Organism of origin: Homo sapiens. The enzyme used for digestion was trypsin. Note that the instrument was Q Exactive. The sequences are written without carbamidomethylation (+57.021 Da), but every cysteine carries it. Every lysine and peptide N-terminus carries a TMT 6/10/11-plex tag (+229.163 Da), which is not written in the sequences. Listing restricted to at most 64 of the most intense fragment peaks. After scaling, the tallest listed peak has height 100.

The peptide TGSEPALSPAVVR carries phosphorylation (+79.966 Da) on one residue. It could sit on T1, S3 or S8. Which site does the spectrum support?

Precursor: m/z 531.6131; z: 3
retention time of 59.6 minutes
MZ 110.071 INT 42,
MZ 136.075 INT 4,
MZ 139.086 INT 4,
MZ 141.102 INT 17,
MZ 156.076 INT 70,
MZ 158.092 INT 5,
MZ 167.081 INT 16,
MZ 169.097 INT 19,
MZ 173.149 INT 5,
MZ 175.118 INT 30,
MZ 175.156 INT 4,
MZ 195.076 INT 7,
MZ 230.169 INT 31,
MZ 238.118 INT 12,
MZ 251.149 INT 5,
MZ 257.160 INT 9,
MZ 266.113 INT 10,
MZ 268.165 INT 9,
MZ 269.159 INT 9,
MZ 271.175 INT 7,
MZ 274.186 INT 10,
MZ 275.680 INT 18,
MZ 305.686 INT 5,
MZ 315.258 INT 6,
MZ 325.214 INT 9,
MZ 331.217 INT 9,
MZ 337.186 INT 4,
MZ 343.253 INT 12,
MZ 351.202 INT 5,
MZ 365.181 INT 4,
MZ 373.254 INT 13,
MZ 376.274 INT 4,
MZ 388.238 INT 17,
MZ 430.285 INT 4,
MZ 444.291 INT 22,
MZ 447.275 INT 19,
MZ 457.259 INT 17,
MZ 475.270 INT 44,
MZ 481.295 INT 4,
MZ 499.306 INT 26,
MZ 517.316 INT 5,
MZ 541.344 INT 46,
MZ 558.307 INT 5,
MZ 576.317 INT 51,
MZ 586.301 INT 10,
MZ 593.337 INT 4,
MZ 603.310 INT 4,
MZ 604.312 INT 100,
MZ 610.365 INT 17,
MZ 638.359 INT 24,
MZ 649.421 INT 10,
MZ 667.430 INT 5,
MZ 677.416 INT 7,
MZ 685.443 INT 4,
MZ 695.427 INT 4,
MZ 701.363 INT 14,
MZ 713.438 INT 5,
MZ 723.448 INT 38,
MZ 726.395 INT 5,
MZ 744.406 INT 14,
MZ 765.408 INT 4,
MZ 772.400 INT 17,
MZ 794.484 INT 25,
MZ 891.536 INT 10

The modification sits at S8, so the peptide is TGSEPALS[+79.9663]PAVVR. ion(s): b3 at 475.270, b4 at 604.312 and b6 at 772.400 | fits: S8 | does not fit: S3. Compatible with b2 at 388.238, b3 at 475.270 and b4 at 604.312: S8. Not compatible: T1.

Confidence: 99%
What each peak is: 141.102 internal-PA-CO; 158.092 y1-NH3; 169.097 internal-PA; 175.118 y1; 230.169 tag ion; 257.160 y2-NH3; 268.165 internal-PAV; 271.175 y5++; 274.186 y2; 305.686 y6-H3PO4++; 331.217 b1; 373.254 y3; 388.238 b2; 444.291 y4; 447.275 a3; 457.259 b3-H2O; 475.270 b3; 541.344 y5; 576.317 a4; 586.301 b4-H2O; 604.312 b4; 610.365 y6-H3PO4; 701.363 b5; 723.448 y7-H3PO4; 744.406 a6; 772.400 b6; 794.484 y8-H3PO4; 891.536 y9-H3PO4